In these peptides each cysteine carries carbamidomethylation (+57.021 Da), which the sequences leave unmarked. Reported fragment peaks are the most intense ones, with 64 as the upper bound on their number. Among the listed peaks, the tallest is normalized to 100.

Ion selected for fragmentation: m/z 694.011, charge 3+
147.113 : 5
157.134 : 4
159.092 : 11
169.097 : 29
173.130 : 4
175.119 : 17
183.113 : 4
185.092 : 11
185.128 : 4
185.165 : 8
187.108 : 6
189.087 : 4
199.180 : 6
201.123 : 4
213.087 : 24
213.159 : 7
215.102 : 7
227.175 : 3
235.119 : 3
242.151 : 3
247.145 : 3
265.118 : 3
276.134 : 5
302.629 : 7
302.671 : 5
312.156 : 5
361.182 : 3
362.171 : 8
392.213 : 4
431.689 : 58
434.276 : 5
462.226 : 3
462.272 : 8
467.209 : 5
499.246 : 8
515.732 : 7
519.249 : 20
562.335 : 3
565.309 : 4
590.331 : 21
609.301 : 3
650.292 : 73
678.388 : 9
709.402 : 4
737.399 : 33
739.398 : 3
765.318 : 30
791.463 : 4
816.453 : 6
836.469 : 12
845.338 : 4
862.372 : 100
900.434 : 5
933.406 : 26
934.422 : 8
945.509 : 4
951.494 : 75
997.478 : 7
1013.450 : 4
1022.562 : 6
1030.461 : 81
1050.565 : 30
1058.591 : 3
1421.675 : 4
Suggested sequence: KGYIGAFVDVPAPDMGTGER, secure, 99%
PTMs: none
Formula: C92H142N24O29S
Matched intensity: 83%
Cleavages seen: 14 of 19
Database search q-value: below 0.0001
Observed mass: 2079.011 Da
Fragment matches: b2-NH3 = 169.097; y1 = 175.119; PD-CO internal = 185.092; VD-CO internal = 187.108; PD internal = 213.087; VD internal = 215.102; IGA internal = 242.151; FV internal = 247.145; GAF internal = 276.134; DVP internal = 312.156; y3 = 361.182; FVD internal = 362.171; y8^2+ = 431.689; a4 = 434.276; y4 = 462.226; b4 = 462.272; y9^2+ = 467.209; y10^2+ = 515.732; y5 = 519.249; a6 = 562.335; b11-H2O^2+ = 565.309; b6 = 590.331; y6 = 650.292; a7 = 709.402; b7 = 737.399; y7 = 765.318; b8 = 836.469; y8-NH3 = 845.338; y8 = 862.372; y9 = 933.406; b9 = 951.494; a10 = 1022.562; y10 = 1030.461; b10 = 1050.565

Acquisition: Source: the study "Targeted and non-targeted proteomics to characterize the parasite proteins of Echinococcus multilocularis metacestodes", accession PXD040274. Sample species: Echinococcus multilocularis. Conditions of this sample: material: metacestode vesicle tissue; method: nanoLC C18, Q Exactive, data-dependent label-free. Proteins were cut into peptides with trypsin. Precursors were fragmented using HCD.